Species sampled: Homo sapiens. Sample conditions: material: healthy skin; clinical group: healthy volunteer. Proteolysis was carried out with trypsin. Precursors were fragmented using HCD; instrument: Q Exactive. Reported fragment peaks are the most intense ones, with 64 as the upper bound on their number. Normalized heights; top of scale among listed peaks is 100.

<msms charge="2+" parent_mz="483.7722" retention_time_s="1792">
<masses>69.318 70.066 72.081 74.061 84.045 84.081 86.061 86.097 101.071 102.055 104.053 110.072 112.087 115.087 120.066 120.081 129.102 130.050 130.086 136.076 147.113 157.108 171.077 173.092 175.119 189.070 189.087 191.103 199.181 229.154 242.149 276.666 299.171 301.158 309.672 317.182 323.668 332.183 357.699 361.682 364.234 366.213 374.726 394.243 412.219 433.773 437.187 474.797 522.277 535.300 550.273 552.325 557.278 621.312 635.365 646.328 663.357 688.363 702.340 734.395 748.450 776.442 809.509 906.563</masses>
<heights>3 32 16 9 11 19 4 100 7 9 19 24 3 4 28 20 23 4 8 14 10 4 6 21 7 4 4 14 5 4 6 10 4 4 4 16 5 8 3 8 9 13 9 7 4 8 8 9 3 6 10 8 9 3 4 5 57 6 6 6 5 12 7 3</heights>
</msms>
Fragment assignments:
y1	120.066
y2	191.103
b3	364.234
b5	535.300
b6	663.357
b6++	332.183
b7	776.442
y1-H2O	102.055
y2-H2O	173.092
y7-H2O++	361.682
b6-NH3	646.328
b6-NH3++	323.668
a2	199.181
a6	635.365
a7	748.450
internal QI	242.149
internal HGNQ	437.187
T immonium	74.061
Q-NH3 immonium	84.045
L/I immonium	86.097
Q immonium	101.071
H immonium	110.072
Top hit: IIHGNQIAT
Certainty: very strong, 98%
Mods: none | Calculated mass: 965.5294 Da | Error: +0.4 ppm | Bond coverage: 5 of 8 | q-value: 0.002 | Specificity: one end was not made by the enzyme